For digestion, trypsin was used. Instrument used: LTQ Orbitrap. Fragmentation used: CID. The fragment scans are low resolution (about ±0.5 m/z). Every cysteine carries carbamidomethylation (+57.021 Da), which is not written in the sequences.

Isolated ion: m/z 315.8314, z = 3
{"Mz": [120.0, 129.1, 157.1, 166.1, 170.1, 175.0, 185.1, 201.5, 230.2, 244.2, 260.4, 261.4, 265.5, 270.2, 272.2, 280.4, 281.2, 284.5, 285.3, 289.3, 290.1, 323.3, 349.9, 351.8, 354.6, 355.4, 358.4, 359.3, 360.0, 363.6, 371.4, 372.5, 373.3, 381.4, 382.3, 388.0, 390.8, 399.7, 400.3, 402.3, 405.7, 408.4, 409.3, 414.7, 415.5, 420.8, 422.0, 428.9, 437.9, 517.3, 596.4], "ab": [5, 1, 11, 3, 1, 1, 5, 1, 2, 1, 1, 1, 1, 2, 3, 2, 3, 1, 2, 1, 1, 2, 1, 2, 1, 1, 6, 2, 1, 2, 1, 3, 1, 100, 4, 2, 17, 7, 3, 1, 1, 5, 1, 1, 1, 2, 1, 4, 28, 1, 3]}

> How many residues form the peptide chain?
Residue count: 8.

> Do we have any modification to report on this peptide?
Negative.

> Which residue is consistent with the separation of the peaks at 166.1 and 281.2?
The gap comes to 115.1. The residue that fits is aspartate (D), residue mass 115.0.

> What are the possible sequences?
ALSKHQDF
ID confidence: 0.99

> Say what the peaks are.
381.4: y6++
437.9: y7++
390.8: b7++
157.1: a2
120.0: immonium F
185.1: b2
428.9: y7-H2O++
166.1: y1
281.2: y2
400.3: b4
272.2: b3

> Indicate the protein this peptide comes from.
Prothrombin (F2, P00734), residues 244 to 251.